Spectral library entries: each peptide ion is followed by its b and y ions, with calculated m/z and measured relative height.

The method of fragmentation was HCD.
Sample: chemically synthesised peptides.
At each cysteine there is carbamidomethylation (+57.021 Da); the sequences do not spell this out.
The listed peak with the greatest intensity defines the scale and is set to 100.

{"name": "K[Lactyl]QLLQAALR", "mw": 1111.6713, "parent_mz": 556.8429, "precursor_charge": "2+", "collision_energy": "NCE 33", "data": [[175.12,15,"y(1)"],[288.20,5,"y(2)"],[329.18,43,"b(2)"],[342.21,1,"b(5)++"],[359.24,7,"y(3)"],[413.25,1,"b(7)++"],[430.28,17,"y(4)"],[442.27,21,"b(3)"],[555.35,2,"b(4)"],[558.34,29,"y(5)"],[671.42,48,"y(6)"],[683.41,1,"b(5)"],[784.50,100,"y(7)"],[912.56,25,"y(8)"]]}

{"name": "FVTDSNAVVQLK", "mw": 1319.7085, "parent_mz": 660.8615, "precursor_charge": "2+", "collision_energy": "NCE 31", "data": [[147.11,19,"y(1)"],[247.14,64,"b(2)"],[260.20,22,"y(2)"],[348.19,10,"b(3)"],[386.24,1,"y(7)++"],[388.26,38,"y(3)"],[463.22,1,"b(4)"],[487.27,1,"y(9)++"],[487.32,45,"y(4)"],[537.79,1,"y(10)++"],[586.39,17,"y(5)"],[657.43,15,"y(6)"],[664.29,1,"b(6)"],[735.33,2,"b(7)"],[771.47,29,"y(7)"],[834.40,1,"b(8)"],[858.50,29,"y(8)"],[973.53,27,"y(9)"],[1061.53,1,"b(10)"],[1074.58,100,"y(10)"],[1173.65,6,"y(11)"]]}

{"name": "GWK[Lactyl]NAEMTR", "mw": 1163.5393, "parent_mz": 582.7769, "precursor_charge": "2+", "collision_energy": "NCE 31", "data": [[175.12,73,"y(1)"],[244.11,56,"b(2)"],[276.17,12,"y(2)"],[361.17,52,"y(6)++"],[407.21,19,"y(3)"],[444.22,30,"b(3)"],[536.25,36,"y(4)"],[607.29,24,"y(5)"],[629.30,10,"b(5)"],[721.33,100,"y(6)"],[889.39,1,"b(7)"],[921.45,24,"y(7)"]]}

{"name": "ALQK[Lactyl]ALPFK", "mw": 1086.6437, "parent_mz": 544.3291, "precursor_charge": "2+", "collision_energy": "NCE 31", "data": [[147.11,58,"y(1)"],[185.13,40,"b(2)"],[294.18,33,"y(2)"],[313.19,16,"b(3)"],[391.23,100,"y(3)"],[452.27,21,"y(7)++"],[471.28,2,"b(8)++"],[504.32,19,"y(4)"],[513.30,18,"b(4)"],[575.36,25,"y(5)"],[584.34,8,"b(5)"],[697.42,2,"b(6)"],[775.47,27,"y(6)"],[903.53,35,"y(7)"],[941.55,4,"b(8)"]]}

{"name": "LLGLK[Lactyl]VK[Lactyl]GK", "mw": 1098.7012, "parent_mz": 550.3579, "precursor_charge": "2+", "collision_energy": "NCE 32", "data": [[147.11,8,"y(1)"],[204.13,16,"y(2)"],[227.18,42,"b(2)"],[284.20,23,"b(3)"],[299.20,1,"b(5)++"],[352.22,8,"y(5)++"],[397.28,2,"b(4)"],[404.25,31,"y(3)"],[408.76,7,"y(6)++"],[437.27,10,"y(7)++"],[493.82,13,"y(8)++"],[503.32,35,"y(4)"],[597.40,1,"b(5)"],[696.47,1,"b(6)"],[703.43,39,"y(5)"],[816.52,6,"y(6)"],[873.54,100,"y(7)"],[896.58,1,"b(7)"],[986.62,14,"y(8)"]]}

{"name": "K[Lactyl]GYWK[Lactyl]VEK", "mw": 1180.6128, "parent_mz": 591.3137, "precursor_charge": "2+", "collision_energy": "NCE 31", "data": [[147.11,100,"y(1)"],[258.14,57,"b(2)"],[276.16,36,"y(2)"],[375.22,29,"y(3)"],[421.21,42,"b(3)"],[453.74,8,"b(6)++"],[462.74,4,"y(6)++"],[491.26,10,"y(7)++"],[518.26,8,"b(7)++"],[575.34,46,"y(4)"],[607.29,28,"b(4)"],[761.42,31,"y(5)"],[807.40,18,"b(5)"],[906.47,4,"b(6)"],[924.48,41,"y(6)"],[981.50,52,"y(7)"],[1035.51,8,"b(7)"]]}